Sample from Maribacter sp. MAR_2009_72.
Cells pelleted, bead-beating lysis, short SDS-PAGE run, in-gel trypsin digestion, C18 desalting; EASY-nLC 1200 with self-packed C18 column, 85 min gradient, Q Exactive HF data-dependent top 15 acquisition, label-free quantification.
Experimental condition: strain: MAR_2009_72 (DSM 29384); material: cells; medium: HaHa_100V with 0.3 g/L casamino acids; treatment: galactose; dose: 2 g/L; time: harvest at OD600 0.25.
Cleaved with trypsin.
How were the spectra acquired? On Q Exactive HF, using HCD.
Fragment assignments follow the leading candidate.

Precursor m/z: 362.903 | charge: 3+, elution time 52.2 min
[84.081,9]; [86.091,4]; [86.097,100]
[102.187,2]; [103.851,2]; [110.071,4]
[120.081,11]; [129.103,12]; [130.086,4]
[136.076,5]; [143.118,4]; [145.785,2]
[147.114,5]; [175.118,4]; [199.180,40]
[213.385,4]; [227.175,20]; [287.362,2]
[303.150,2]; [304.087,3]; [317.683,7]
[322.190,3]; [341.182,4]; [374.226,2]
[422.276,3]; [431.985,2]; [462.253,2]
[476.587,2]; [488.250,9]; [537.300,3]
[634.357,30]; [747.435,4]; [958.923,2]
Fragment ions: immonium K-NH3 = 84.08, immonium L/I = 86.10, immonium F = 120.08, y1-H2O = 129.10, y1-NH3 = 130.09, y1 = 147.11, a2 = 199.18, b2 = 227.18, y5²⁺ = 317.68, internal-PDK = 341.18, y6²⁺ = 374.23, y3 = 422.28, internal-PDKF = 488.25, y4 = 537.30, y5 = 634.36, y6 = 747.44
Match: LLLIPDKFK
Chance of being right: 95%
Not ruled out: LLIIPDKFK - 5%
Molecular formula: C54H91N11O12
Theoretical neutral mass: 1085.6849 Da
Matched intensity: 84%
Bond coverage: 6 of 8
Order taken from the database: K7-F8